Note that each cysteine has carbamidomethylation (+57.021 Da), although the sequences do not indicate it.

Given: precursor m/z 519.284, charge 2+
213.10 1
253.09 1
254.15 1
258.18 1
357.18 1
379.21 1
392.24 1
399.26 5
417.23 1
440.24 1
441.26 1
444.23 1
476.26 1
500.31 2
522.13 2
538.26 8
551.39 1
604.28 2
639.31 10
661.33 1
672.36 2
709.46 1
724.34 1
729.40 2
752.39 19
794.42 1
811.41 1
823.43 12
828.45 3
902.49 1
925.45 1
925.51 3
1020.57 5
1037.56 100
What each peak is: y4 (538.26) | y5 +T (639.31) | y6 +L (752.39) | y7 +A (823.43) | b3 +K(hib)AL (399.26) | b4 +T (500.31) | a2 (258.18) | prec (1037.56)
Proposed peptides:
1. K(hib)ALTSFER, 90%
PTMs: hydroxyisobutyrylation on K1
Theoretical neutral mass: 1036.5553 Da
Bond coverage: 4 of 7
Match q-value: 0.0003
Protein match: Trifunctional enzyme subunit alpha, mitochondrial (Hadha, Q8BMS1)

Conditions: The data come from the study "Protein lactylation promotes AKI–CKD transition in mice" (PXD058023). Sample origin: Mus musculus. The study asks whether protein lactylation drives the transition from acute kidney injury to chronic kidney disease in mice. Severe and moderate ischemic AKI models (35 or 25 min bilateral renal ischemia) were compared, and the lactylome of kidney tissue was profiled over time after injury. Proteolysis: trypsin. MS instrument: timsTOF Pro. Note that fragments of known charge are reported as if singly charged.